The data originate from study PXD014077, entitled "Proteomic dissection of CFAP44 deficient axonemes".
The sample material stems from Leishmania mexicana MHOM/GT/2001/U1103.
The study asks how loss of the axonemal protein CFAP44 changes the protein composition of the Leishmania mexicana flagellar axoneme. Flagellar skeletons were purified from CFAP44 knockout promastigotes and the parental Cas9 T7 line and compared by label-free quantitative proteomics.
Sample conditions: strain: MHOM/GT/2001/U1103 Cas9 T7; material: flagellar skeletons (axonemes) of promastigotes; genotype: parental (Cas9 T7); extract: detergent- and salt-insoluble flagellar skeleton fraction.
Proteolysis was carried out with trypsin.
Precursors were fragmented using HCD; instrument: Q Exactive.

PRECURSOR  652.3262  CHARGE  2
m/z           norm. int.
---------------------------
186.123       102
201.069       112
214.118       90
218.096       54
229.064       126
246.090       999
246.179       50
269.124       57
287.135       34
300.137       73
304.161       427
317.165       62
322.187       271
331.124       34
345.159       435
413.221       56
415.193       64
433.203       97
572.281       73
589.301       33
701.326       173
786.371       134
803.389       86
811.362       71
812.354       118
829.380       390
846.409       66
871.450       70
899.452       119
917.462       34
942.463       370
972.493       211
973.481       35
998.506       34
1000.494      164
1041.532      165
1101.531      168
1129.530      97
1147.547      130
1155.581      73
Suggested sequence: MNVIQEREER [very high]
PTMs: none
Elemental formula: C52H90N18O19S
Theoretical neutral mass: 1302.6350 Da
Precursor mass error: +2.2 ppm
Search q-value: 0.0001
Observed mass: 1302.638 Da
Marked peaks:
  246.09 b2
  345.16 b3
  304.16 y2
  829.38 y6-NH3
  942.46 y7-NH3
  972.49 a8
  701.33 y5-NH3
  1101.53 a9
  1041.53 y8-NH3
  1000.49 b8
  229.06 b2-NH3
  186.12 int. NV-CO
  433.20 y3
  1129.53 b9
  214.12 int. NV
  572.28 y4-NH3
  1155.58 y9-NH3
  871.45 b7
  846.41 y6
  415.19 y3-H2O
  317.17 a3
  218.10 a2
  287.14 y2-NH3
  589.30 y4